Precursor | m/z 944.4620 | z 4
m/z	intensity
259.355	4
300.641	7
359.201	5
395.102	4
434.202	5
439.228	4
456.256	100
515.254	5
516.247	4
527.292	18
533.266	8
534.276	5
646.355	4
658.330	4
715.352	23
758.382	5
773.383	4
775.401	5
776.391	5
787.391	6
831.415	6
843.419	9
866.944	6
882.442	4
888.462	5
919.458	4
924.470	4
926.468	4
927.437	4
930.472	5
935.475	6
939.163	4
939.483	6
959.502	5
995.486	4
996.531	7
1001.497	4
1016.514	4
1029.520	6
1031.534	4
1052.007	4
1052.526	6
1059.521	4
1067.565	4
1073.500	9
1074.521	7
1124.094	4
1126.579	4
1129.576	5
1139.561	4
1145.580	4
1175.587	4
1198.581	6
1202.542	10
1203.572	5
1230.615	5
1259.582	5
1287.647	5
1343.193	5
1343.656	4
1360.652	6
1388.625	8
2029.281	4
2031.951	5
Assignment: SFAQVLELSAEASKEAALANQEVWEETQGMAPPSR - 90%
Modifications: none
Formula: C163H256N44O57S
Theoretical neutral mass: 3773.8207 Da
Matched intensity: 57%
Cleavages seen: 16 of 34
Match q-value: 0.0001
Precursor neutral mass: 3773.819 Da
Fragment ions:
y_4	456.256
y_7	715.352
y_5	527.292
y_11	1202.542
y_10	1073.500
y_8	843.419
y_12	1388.625
b_5	533.266
b_17^2	866.944
b_16^2	831.415
b_10-NH3	1029.520
b_15-NH3^2	787.391
b_4	434.202
y_3	359.201
b_5-H2O	515.254
b_7	775.401
b_7-NH3	758.382
b_11	1175.587
y_9-NH3	927.437
b_5-NH3	516.247
y_6	658.330
y_4-NH3	439.228
b_6	646.355

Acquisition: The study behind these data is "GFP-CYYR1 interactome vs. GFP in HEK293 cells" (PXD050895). Material from Homo sapiens was analysed. Sample conditions: strain: HEK293; material: cell lysate; extract: GFP-Trap affinity pull-down. The digest was prepared with trypsin. Fragmentation: HCD; instrument: Q Exactive HF-X.